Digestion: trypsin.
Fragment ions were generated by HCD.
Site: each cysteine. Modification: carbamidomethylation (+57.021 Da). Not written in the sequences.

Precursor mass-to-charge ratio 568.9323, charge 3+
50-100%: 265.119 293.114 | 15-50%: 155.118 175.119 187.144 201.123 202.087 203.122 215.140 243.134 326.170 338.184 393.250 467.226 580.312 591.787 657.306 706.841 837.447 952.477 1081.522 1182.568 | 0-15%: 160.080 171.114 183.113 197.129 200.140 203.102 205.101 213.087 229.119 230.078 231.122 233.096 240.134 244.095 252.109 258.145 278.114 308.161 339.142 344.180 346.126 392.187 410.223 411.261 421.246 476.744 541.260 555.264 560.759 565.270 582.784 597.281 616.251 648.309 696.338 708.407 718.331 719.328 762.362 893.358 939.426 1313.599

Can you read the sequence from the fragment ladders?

Precursor neutral mass is 1703.775 Da (m/z 568.9323, charge state 3+).

y series read C-terminus first; origin at water plus a proton (19.018):
y1 175.119: +156.101 = R
y2 338.184: +163.065 = Y
y3 467.226: +129.042 = E
y4 580.312: +113.086 = L/I
y5 708.407: +128.095 = K
y6 837.447: +129.040 = E
y7 952.477: +115.030 = D
y8 1081.522: +129.045 = E
y9 1182.568: +101.046 = T
y10 1313.599: +131.031 = M
MH+ minus the last y ion: 391.18 = unidentified residues

Stepping through the b ions from the N-terminus, beginning from a proton (1.007):
b2 293.114: +292.107 = a gap that fits E + Y (order open)
b3 392.187: +99.073 = V

Putting the steps together: (292.107 Da)VMTEDEKLEYR. This is not a full sequence. I and L are not distinguished.

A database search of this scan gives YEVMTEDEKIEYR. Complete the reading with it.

YE weighs 292.106, for the gap of 292.107.
Whole peptide: calculated 1703.771 Da, measured 1703.775.

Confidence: firm, 99%
Matched peaks: {"175.119": "y_1", "201.123": "internal EV-CO", "205.101": "internal MT-CO", "215.140": "internal IE-CO", "229.119": "internal EV", "233.096": "internal MT", "240.134": "internal EK-H2O", "243.134": "internal IE", "258.145": "internal EK", "265.119": "a_2", "293.114": "b_2", "338.184": "y_2", "346.126": "internal TED", "392.187": "b_3", "410.223": "y_6-H2O^2", "467.226": "y_3", "476.744": "y_7^2", "541.260": "y_8^2", "580.312": "y_4", "582.784": "y_9-H2O^2", "591.787": "y_9^2", "648.309": "y_10-H2O^2", "657.306": "y_10^2", "706.841": "y_11^2", "708.407": "y_5", "762.362": "y_12-H2O^2", "837.447": "y_6", "952.477": "y_7", "1081.522": "y_8", "1182.568": "y_9", "1313.599": "y_10"}